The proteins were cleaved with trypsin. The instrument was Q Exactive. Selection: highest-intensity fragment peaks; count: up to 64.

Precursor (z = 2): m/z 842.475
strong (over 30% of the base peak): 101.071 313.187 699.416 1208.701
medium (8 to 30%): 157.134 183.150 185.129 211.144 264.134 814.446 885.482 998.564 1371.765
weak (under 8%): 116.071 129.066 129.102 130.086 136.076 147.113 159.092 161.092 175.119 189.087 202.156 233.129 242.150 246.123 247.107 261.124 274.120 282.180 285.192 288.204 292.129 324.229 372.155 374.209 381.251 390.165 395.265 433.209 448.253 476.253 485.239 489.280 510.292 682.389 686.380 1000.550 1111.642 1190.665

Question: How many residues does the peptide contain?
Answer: 15 residues long.

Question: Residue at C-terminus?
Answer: Arginine (R)

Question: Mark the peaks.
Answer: 101.071 imm(Q), 136.076 imm(Y), 157.134 a2, 175.119 y1, 183.150 int(PI-CO), 185.129 b2, 211.144 int(PI), 233.129 int(YP-CO), 242.150 int(LQ), 261.124 int(YP), 264.134 int(QY-CO), 285.192 a3, 288.204 y2, 292.129 int(QY), 313.187 b3, 324.229 int(PIL), 374.209 int(YPI), 395.265 int(PILA), 448.253 a4, 476.253 b4, 489.280 y4, 510.292 int(PILAD), 682.389 y6-NH3, 699.416 y6, 814.446 y7, 885.482 y8, 998.564 y9, 1111.642 y10, 1208.701 y11, 1371.765 y12

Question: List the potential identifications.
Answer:
1. ALQYPILADPLSNLR (confidence 99%)

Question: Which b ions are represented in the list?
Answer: b2, b3 and b4.

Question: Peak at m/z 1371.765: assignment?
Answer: Assignment for m/z 1371.765: y12, i.e. the last 12 residues (YPILADPLSNLR), charge 1+.

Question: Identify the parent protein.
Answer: 2-succinyl-5-enolpyruvyl-6-hydroxy-3-cyclohexene-1-carboxylate synthase (menD, P23970), residues 244 to 258.

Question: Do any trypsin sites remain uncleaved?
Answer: Count: 0.